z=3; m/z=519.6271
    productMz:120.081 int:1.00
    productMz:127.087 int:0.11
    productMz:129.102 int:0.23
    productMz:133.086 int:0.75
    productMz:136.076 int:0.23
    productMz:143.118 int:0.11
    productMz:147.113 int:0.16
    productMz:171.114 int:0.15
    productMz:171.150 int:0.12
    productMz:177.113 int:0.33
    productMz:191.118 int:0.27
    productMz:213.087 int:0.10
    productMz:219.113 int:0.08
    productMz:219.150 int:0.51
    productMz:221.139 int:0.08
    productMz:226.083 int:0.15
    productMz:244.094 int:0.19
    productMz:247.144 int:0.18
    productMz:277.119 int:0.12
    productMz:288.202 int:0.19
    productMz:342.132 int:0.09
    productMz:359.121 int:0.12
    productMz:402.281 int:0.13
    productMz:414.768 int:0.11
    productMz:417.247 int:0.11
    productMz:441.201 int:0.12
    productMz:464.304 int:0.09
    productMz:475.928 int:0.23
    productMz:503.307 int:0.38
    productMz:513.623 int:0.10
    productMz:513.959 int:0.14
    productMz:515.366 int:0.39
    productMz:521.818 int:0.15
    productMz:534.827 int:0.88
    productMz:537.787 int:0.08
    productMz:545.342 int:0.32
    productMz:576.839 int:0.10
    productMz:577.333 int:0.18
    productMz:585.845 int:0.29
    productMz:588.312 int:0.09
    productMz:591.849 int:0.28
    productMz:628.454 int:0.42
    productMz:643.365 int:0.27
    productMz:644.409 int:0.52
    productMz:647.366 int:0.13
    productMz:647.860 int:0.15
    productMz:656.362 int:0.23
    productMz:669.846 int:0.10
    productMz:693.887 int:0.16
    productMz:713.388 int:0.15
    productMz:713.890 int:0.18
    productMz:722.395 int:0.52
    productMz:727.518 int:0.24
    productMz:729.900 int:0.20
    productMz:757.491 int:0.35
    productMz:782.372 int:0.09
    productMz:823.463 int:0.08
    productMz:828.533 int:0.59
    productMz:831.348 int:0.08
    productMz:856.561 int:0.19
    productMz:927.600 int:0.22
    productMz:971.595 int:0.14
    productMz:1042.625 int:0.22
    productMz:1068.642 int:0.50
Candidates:
#1 LGTDQDVAIVKELR (confidence 99%)
Error: +1.6 ppm
Explained intensity: 36%
Peak annotations: 143.12 a_2; 171.11 b_2; 288.20 y_2; 359.12 int. DQD; 414.77 y_7(2+); 417.25 y_3; 464.30 y_8(2+); 513.62 precursor-H2O(3+); 513.96 precursor-NH3(3+); 521.82 y_9(2+); 545.34 y_4; 576.84 y_10-H2O(2+); 577.33 y_10-NH3(2+); 585.85 y_10(2+); 643.37 y_11(2+); 644.41 y_5; 693.89 y_12(2+); 713.39 y_13-H2O(2+); 713.89 y_13-NH3(2+); 722.40 y_13(2+); 757.49 y_6; 782.37 b_8-H2O; 828.53 y_7; 927.60 y_8; 1042.63 y_9

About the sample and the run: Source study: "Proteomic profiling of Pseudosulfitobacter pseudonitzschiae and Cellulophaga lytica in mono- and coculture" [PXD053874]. Organisms in this study: Cellulophaga lytica and Pseudosulfitobacter pseudonitzschiae. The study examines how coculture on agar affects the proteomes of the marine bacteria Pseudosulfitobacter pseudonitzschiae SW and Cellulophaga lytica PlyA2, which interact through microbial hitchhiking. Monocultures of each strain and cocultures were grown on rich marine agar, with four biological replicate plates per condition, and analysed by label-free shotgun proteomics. Sample details: material: cells from agar colonies; medium: RMAR agar (1.2% agar). Cleaved with trypsin. Tandem mass spectra were obtained on Orbitrap Exploris 480 by means of HCD fragmentation.